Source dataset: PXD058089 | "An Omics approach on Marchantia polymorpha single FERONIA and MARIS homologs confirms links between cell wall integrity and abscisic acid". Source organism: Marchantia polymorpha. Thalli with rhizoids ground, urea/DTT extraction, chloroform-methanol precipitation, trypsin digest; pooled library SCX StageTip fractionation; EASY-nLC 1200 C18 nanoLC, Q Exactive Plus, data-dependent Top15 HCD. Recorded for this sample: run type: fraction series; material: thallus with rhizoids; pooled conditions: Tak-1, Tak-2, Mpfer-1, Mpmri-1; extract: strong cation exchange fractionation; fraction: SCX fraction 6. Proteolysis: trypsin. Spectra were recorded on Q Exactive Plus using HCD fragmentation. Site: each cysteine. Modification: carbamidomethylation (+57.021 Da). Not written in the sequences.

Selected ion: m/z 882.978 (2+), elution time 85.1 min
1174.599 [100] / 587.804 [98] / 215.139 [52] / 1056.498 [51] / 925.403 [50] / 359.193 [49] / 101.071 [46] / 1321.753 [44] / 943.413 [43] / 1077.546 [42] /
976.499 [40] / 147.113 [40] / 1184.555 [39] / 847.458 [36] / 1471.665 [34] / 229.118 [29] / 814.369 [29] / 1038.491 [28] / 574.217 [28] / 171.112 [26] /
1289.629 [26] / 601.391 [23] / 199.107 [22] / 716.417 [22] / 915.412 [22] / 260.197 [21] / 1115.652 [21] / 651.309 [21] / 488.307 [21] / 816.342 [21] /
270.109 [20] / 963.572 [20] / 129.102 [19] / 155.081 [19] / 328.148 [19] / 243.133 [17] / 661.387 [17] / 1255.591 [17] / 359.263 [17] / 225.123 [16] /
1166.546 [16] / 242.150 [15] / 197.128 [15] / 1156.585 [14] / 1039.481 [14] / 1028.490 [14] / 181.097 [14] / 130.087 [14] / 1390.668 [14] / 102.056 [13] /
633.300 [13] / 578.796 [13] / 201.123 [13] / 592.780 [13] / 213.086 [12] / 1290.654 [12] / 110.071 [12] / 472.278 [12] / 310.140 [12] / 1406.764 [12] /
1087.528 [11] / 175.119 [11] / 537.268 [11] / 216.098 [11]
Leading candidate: LDSQPELFIHIIPDK, good, 90%
PTMs: none | Molecular formula: C82H129N19O24 | Theoretical neutral mass: 1763.9458 Da | Source protein: Histidine kinase/HSP90-like ATPase domain-containing protein (AXG93_4689s1050, A0A176WK91) | Measured neutral mass: 1763.941 Da
Ions assigned: imm(Q) 101.071, imm(E) 102.056, imm(H) 110.071, y1-H2O 129.102, y1-NH3 130.087, y1 147.113, a2 201.123, b2 229.118, y3 359.193, y4 472.278, y11 1321.753, b12 1406.764
Probably mixed in: ELDGVHYELQATDPTEMDIEVIK [z=3] - b2 243.133, y2 260.197, y3 359.263, y4 488.307, y5 601.391, b6 651.309, y6 716.417, b7 814.369, y7 847.458, b8 943.413, y8 976.499, b9 1056.498, y9 1077.546, y10 1174.599, b10 1184.555, b11 1255.591, y11 1289.629, b13 1471.665